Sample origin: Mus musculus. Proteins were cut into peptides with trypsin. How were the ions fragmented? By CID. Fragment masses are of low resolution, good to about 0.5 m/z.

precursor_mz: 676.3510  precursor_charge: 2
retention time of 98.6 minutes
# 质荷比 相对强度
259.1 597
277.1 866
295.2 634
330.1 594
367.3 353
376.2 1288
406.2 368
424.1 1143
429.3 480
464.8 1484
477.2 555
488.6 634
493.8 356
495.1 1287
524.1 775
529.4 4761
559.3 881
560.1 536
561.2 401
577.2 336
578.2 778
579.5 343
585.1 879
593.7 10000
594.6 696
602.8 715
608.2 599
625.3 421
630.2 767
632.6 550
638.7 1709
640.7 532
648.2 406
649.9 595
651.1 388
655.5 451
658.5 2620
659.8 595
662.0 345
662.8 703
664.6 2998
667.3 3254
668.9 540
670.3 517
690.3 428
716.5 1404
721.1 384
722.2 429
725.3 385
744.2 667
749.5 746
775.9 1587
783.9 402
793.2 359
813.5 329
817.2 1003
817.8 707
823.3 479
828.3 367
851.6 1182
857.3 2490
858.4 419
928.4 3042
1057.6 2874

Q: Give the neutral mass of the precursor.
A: Multiplying (m/z − 1.00728) by 2 gives a neutral mass of 1350.687 Da.

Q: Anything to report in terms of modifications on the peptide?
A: Affirmative: a TMT 6/10/11-plex tag on the N-terminus.

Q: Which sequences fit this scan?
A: (tmt)-TDIANLAEEF
Chance of being right: 0.99
Alternative assignments: none

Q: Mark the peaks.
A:
667.3: parent-18^2+
928.4: b7
1057.6: b8
857.3: b6
495.1: y4
424.1: y3
559.3: b3
277.1: y2-18
630.2: b4
608.2: y5
722.2: y6
858.4: b6 M+1
406.2: y3-18

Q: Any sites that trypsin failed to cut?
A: Zero.

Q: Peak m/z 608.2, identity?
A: m/z 608.2 is identified as y5, representing the last 5 residues (LAEEF), charge 1+.

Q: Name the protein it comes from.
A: Aconitate hydratase, mitochondrial (Aco2, Q99KI0), residues 313 to 322.

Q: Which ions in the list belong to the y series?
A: y3, y4, y5 and y6.